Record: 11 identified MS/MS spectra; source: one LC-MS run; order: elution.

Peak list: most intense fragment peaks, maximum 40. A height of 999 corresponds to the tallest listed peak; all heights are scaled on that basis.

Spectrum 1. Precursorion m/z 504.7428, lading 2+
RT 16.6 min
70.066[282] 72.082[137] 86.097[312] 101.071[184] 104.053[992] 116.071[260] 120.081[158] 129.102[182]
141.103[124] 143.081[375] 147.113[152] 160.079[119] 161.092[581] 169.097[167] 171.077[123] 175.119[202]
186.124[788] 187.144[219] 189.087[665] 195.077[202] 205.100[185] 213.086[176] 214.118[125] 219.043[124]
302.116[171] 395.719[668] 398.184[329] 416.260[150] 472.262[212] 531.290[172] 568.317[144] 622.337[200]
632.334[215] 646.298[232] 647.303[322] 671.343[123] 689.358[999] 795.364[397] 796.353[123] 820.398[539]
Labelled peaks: y1 +R at 175.119 | y3 +IQ at 416.260 | y4 +D at 531.290 | y5 +T at 632.334 | y6 +G at 689.358 | y7 +M at 820.398 | b2 +ST at 189.087 | y6-H2O at 671.343 | b2-H2O at 171.077 | b3-H2O at 302.116 | a2 at 161.092 | L/I immonium at 86.097 | Q immonium at 101.071 | M immonium at 104.053
Match: STMGTDIQR (99%)

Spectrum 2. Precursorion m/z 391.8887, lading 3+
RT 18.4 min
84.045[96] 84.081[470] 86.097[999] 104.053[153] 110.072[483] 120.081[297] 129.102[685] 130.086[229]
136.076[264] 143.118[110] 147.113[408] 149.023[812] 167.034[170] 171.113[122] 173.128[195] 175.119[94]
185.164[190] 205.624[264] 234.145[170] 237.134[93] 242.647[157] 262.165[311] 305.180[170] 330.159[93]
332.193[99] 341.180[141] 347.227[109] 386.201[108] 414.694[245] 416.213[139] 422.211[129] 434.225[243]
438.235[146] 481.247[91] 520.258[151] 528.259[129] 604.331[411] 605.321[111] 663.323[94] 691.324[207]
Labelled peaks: y1 +K at 147.113 | y2 +S at 234.145 | y3 +A at 305.180 | y4 +E at 434.225 | y6 +GL at 604.331 | y1-H2O at 129.102 | y1-NH3 at 130.086 | y4-H2O at 416.213 | b3-H2O at 341.180 | b4-H2O at 438.235 | E-H2O immonium at 84.045 | K-NH3 immonium at 84.081 | L/I immonium at 86.097
Match: EKTPIGLEASK isolated at M+1 (99%)

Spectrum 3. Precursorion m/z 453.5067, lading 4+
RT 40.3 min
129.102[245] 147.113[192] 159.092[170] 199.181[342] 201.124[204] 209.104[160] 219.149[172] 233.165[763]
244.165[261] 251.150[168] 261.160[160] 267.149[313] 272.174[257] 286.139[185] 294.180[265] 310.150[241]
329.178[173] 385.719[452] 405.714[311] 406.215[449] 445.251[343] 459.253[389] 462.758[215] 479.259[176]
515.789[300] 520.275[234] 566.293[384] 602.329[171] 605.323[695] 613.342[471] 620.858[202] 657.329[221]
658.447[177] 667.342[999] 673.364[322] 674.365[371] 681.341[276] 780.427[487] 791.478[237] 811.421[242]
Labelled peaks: y1 +K at 147.113 | y2 +F at 294.180 | y4 +GQ at 479.259 | y5 +S at 566.293 | y6 +T at 667.342 | y11²⁺ at 620.858 | b2 +FL at 261.160 | b7 at 780.427 | b8²⁺ +H at 459.253 | b9²⁺ +L at 515.789 | y1-H2O at 129.102 | a2 at 233.165 | internal TAH at 310.150
Match: FLTAHPIHLITSGQFK isolated at M+1 (99%)

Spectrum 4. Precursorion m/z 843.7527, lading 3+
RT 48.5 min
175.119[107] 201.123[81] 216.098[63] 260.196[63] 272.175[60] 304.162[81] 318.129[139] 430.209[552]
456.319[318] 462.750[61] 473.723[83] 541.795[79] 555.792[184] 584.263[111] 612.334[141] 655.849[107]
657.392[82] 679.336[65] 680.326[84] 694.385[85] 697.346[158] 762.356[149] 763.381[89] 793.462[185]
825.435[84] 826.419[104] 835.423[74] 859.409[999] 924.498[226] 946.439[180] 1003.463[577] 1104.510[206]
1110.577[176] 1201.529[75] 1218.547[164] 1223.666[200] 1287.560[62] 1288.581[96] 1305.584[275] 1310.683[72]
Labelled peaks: y1 +R at 175.119 | y2 +E at 304.162 | y6 at 762.356 | y7 +P at 859.409 | y7²⁺ at 430.209 | y8 +S at 946.439 | y8²⁺ at 473.723 | y9 +G at 1003.463 | y10 +T at 1104.510 | y11 +N at 1218.547 | y12 +S at 1305.584 | b6 at 694.385 | b7 +V at 793.462 | b8 +M at 924.498 | b8²⁺ at 462.750 | b9 +W at 1110.577 | b9²⁺ at 555.792 | b10 +L at 1223.666 | b10²⁺ at 612.334 | b11 +S at 1310.683 | b11²⁺ at 655.849 | b15²⁺ at 835.423 | y11-NH3 at 1201.529 | b15-H2O²⁺ at 826.419 | internal LS at 201.123 | internal NT at 216.098 | internal MW at 318.129
Match: SKVEHLVMWLSNTGSPGC[+57.0215]QIER isolated at M+1 (99%)

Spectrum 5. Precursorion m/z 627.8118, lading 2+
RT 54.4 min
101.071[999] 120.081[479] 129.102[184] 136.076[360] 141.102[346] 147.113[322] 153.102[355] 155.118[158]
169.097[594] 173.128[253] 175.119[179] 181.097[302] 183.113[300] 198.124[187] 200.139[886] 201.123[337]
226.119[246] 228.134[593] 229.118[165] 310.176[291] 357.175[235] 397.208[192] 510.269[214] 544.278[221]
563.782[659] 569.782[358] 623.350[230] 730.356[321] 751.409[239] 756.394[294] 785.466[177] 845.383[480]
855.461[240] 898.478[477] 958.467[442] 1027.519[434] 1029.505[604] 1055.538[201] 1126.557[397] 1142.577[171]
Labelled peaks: y1 +K at 147.113 | y2 +Y at 310.176 | y4 +SF at 544.278 | y5 +W at 730.356 | y6 +D at 845.383 | y7 +I at 958.467 | y8 +A at 1029.505 | y9 +P at 1126.557 | y9²⁺ at 563.782 | b2 +[+57.0215]-AP at 226.119 | y1-H2O at 129.102 | a1 at 101.071 | a2 at 198.124 | internal PA-CO at 141.102 | internal PA at 169.097 | internal ID-CO at 201.123 | internal ID at 229.118 | internal PAID at 397.208 | F immonium at 120.081 | Y immonium at 136.076
Match: [+57.0215]-APAIDWSFYK (85%)

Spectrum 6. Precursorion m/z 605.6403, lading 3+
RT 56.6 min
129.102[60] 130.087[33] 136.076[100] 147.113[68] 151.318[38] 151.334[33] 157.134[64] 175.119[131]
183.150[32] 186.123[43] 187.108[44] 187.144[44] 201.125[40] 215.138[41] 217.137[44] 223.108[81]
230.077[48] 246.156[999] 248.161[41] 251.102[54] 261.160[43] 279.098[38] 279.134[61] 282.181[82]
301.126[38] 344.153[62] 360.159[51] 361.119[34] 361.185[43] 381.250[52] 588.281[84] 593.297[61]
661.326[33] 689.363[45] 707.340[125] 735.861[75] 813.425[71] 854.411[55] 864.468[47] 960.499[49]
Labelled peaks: y1 +K at 147.113 | y2 +T at 248.161 | y5 +MDV at 593.297 | y6 +N at 707.340 | y7 +F at 854.411 | b7 at 813.425 | b8 +F at 960.499 | y1-H2O at 129.102 | y1-NH3 at 130.087 | a2 at 157.134 | internal NMD at 361.119 | Y immonium at 136.076
Match: AIYHTLNFFNMDVTK isolated at M+1 (90%)

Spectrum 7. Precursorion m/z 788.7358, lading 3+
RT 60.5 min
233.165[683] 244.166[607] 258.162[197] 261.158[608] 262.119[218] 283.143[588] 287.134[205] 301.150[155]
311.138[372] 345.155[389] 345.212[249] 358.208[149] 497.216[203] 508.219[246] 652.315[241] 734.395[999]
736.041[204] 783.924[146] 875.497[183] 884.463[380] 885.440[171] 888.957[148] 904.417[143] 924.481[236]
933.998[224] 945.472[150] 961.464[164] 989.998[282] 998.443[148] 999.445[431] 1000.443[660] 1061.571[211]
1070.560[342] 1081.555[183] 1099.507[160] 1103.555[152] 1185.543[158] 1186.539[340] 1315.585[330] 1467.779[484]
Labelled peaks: y2 +NK at 261.158 | y13 at 1467.779 | y13²⁺ at 734.395 | y14²⁺ +V at 783.924 | y16²⁺ +NS at 884.463 | y17²⁺ +V at 933.998 | b2 +YF at 311.138 | b3 +W at 497.216 | a2 at 283.143 | internal VNS at 301.150
Match: YFWVNSVPTEGEIRPDLVNK isolated at M+1 (90%)

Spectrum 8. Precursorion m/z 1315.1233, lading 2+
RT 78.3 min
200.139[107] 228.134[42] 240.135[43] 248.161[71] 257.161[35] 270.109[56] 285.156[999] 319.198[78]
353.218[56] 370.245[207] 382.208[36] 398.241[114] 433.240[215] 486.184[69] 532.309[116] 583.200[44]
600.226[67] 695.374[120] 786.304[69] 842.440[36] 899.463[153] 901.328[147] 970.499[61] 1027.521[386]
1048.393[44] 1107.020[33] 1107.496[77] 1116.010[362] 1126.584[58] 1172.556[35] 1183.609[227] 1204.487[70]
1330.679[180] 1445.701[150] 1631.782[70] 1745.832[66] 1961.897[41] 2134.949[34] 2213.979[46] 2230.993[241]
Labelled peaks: y2 +TK at 248.161 | y3 +A at 319.198 | y4 +N at 433.240 | y5 +V at 532.309 | y6 +Y at 695.374 | y7 +F at 842.440 | y8 +G at 899.463 | y9 +A at 970.499 | y10 +G at 1027.521 | y11 +V at 1126.584 | y12 +G at 1183.609 | y13 +F at 1330.679 | y14 +D at 1445.701 | y15 +W at 1631.782 | y16 +N at 1745.832 | y18 +SE at 1961.897 | y21 +PGD at 2230.993 | y21²⁺ at 1116.010 | y22²⁺ +I at 1172.556 | b3 +GLN at 285.156 | b4 +I at 398.241 | y21-NH3 at 2213.979 | y21-NH3²⁺ at 1107.496 | a3 at 257.161 | a4 at 370.245 | internal LN-CO at 200.139 | internal LN at 228.134 | internal PGD at 270.109 | internal NIPG at 382.208 | internal PGDSE at 486.184 | internal PGDSEN at 600.226
Match: GLNIPGDSENWDFGVGAGFYVNATK isolated at M+1 (99%)

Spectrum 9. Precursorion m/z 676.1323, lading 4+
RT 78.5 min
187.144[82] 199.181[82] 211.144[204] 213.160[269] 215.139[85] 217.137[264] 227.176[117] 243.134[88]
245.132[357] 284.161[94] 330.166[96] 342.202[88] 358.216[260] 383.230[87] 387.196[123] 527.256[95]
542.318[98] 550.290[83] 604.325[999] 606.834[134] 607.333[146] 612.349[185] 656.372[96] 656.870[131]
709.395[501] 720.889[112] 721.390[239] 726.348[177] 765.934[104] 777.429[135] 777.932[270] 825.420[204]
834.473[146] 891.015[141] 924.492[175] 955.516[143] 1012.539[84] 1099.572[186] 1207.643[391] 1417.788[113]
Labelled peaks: y4 at 527.256 | y6 +AQ at 726.348 | y7 +V at 825.420 | y8 +V at 924.492 | y11 +PSV at 1207.643 | y11²⁺ at 604.325 | y13 +PL at 1417.788 | y13²⁺ at 709.395 | y14²⁺ +L at 765.934 | b2 +LV at 213.160 | b5 +LTD at 542.318 | b9 at 955.516 | internal LT-CO at 187.144 | internal LP at 211.144 | internal LT at 215.139 | internal PSV at 284.161 | internal LTD at 330.166 | internal PSVV at 383.230
Match: LVLTDLQGDLTLPLPSVVVAQHQDK isolated at M+2 (90%)

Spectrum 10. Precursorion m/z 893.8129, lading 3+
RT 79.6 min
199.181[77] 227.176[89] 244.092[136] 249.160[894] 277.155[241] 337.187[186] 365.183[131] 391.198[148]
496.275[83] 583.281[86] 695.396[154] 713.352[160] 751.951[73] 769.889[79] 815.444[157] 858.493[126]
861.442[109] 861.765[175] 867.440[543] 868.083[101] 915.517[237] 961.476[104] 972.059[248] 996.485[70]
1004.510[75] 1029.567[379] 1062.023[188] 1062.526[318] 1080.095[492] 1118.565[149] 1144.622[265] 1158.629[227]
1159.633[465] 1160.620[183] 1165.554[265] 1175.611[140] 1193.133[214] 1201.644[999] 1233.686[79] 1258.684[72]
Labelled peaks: y10 at 1233.686 | y11²⁺ +R at 695.396 | y14²⁺ +NVI at 858.493 | y15²⁺ +N at 915.517 | y16²⁺ +L at 972.059 | y17²⁺ +D at 1029.567 | y18²⁺ +T at 1080.095 | y19²⁺ +E at 1144.622 | y20²⁺ +N at 1201.644 | b2 +YI at 277.155 | b3 +N at 391.198 | y20-NH3²⁺ at 1193.133 | a2 at 249.160 | internal LL-CO at 199.181 | internal LL at 227.176 | internal NE at 244.092
Match: YINETDLNNVIRPTIEYLLTQR isolated at M+1 (90%)

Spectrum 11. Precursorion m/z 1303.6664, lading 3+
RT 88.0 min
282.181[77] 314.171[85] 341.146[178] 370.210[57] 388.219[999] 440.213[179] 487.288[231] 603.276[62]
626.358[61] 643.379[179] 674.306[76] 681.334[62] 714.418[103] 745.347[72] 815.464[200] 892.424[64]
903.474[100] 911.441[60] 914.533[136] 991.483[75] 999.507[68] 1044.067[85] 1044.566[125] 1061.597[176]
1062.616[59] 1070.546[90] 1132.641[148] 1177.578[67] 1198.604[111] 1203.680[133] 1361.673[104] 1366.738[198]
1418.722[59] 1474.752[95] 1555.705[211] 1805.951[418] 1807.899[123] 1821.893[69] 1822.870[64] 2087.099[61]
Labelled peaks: y4 at 388.219 | y5 +V at 487.288 | y7 +GV at 643.379 | y8 +A at 714.418 | y9 +T at 815.464 | y10 +V at 914.533 | y11 +F at 1061.597 | y12 +A at 1132.641 | y13 +A at 1203.680 | y14 +Y at 1366.738 | y18 at 1805.951 | y18²⁺ at 903.474 | y21 +PAL at 2087.099 | y21²⁺ at 1044.067 | b3 +LEA at 314.171 | b6 +LAQ at 626.358 | b10 at 999.507 | b11 +A at 1070.546 | b12 +Q at 1198.604 | b13 +Y at 1361.673 | b14 +I at 1474.752 | b17 +MDT at 1821.893 | y4-H2O at 370.210 | y11-NH3 at 1044.566 | internal PAL at 282.181 | internal PNE at 341.146 | internal PNEV at 440.213 | internal PNEVY at 603.276
Match: LEALAQTSGQAQYIMDTPALPNEVYAAFVTAGVVPGSK isolated at M+1 (99%)

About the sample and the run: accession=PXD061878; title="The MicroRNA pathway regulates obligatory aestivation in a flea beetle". Taxon: Psylliodes chrysocephalus. Conditions of this sample: material: whole body, adult females (pool of 4). Digested with trypsin. For these measurements the instrument was Q Exactive and fragmentation was done by HCD.